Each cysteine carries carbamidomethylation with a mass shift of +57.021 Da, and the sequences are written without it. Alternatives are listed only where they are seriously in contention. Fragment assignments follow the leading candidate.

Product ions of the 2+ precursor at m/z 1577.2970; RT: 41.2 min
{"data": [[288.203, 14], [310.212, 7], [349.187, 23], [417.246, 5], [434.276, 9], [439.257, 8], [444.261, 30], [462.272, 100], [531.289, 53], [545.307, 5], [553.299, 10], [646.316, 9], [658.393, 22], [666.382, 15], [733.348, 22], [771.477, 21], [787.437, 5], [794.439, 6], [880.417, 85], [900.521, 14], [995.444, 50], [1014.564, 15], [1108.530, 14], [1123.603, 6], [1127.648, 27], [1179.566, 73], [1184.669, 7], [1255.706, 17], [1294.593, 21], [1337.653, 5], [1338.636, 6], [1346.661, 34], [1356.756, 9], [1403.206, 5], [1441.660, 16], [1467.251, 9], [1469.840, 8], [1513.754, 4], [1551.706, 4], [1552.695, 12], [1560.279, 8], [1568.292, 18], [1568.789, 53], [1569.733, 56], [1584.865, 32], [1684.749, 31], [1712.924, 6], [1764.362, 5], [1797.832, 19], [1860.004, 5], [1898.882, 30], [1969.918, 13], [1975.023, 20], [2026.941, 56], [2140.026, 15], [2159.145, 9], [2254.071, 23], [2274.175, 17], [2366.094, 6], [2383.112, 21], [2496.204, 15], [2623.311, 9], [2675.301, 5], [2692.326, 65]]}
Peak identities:
| m/z | ion |
|---|---|
| 288.20 | y2 +IR |
| 417.25 | y3 +E |
| 531.29 | y4 +N |
| 646.32 | y5 +D |
| 733.35 | y6 +S |
| 880.42 | y7 +F |
| 995.44 | y8 +D |
| 1108.53 | y9 +I |
| 1179.57 | y10 +A |
| 1294.59 | y11 +D |
| 1441.66 | y12 +F |
| 1569.73 | y13 +Q |
| 1684.75 | y14 +D |
| 1797.83 | y15 +L |
| 1898.88 | y16 +T |
| 1969.92 | y17 +A |
| 2026.94 | y18 +G |
| 2140.03 | y19 +L |
| 2254.07 | y20 +N |
| 2383.11 | y21 +E |
| 2496.20 | y22 +I |
| 2692.33 | y24 +PV |
| 1346.66 | y24²⁺ |
| 1403.21 | y25²⁺ +I |
| 1467.25 | y26²⁺ +K |
| 349.19 | b3 +GYK |
| 462.27 | b4 +I |
| 658.39 | b6 +PV |
| 771.48 | b7 +I |
| 900.52 | b8 +E |
| 1014.56 | b9 +N |
| 1127.65 | b10 +L |
| 1184.67 | b11 +G |
| 1255.71 | b12 +A |
| 1356.76 | b13 +T |
| 1469.84 | b14 +L |
| 1584.87 | b15 +D |
| 1712.92 | b16 +Q |
| 1860.00 | b17 +F |
| 1975.02 | b18 +D |
| 2159.15 | b20 +AI |
| 2274.18 | b21 +D |
| 2623.31 | b24 +FSD |
| 1551.71 | y13-H2O |
| 1552.70 | y13-NH3 |
| 2366.09 | y21-NH3 |
| 2675.30 | y24-NH3 |
| 1337.65 | y24-H2O²⁺ |
| 444.26 | b4-H2O |
| 434.28 | a4 |
| 1568.29 | p-H2O²⁺ |
| 1568.79 | p-NH3²⁺ |
| 310.21 | IPV internal |
| 439.26 | PVIE internal |
| 553.30 | PVIEN internal |
| 666.38 | PVIENL internal |
Sequence: GYKIPVIENLGATLDQFDAIDFSDNEIR (almost certain)
PTMs: none | Molecular formula: C141H217N35O47 | Mass error: +4.1 ppm | Cleavages seen: 24 of 27 | Protein: U2 small nuclear ribonucleoprotein A' (SNRPA1, P09661) | Neutral mass: 3152.579 Da | Residues whose order the peaks leave open: G1-Y2, P5-V6, I27-R28

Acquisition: This sample is of Homo sapiens origin. Experimental condition: strain: HEK293T; material: cells; treatment: MAGED2 R446C bait; genotype: MAGED2 R446C. Protein digestion was performed with trypsin. The fragments were produced by HCD.